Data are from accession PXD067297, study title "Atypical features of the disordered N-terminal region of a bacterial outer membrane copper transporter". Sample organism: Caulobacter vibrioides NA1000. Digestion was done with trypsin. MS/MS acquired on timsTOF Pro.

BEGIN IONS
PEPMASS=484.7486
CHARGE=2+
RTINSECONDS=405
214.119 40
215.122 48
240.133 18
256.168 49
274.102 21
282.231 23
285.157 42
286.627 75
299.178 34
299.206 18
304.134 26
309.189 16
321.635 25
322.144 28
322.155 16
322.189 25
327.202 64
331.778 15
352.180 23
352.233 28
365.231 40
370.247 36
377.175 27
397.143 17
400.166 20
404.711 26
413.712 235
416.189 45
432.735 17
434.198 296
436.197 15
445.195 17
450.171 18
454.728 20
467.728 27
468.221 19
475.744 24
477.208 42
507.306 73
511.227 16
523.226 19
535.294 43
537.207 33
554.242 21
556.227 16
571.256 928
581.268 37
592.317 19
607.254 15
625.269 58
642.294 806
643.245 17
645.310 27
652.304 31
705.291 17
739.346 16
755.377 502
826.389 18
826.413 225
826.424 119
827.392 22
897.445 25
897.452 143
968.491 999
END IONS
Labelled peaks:
m/z 214.119: b3
m/z 299.206: a4
m/z 309.189: b4-H2O
m/z 322.189: int(LAH)
m/z 327.202: b4
m/z 377.175: y3
m/z 397.143: int(HGSD)
m/z 413.712: y8++
m/z 416.189: y4-H2O
m/z 434.198: y4
m/z 475.744: precursor-H2O++
m/z 535.294: b6
m/z 571.256: y5
m/z 592.317: b7
m/z 625.269: y6-NH3
m/z 642.294: y6
m/z 755.377: y7
m/z 826.413: y8
m/z 897.452: y9
m/z 968.491: precursor
Peptide: AAALAHGSDR - 99%
Elemental formula: C39H65N15O14 | Precursor mass error: -0.9 ppm | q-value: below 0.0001 | From protein: Fructokinase (CCNA_03849, A0A0H3CE85) | Position in protein: 173-182 | Protein's organism: Caulobacter vibrioides | Stretches of unproven order: S8-R10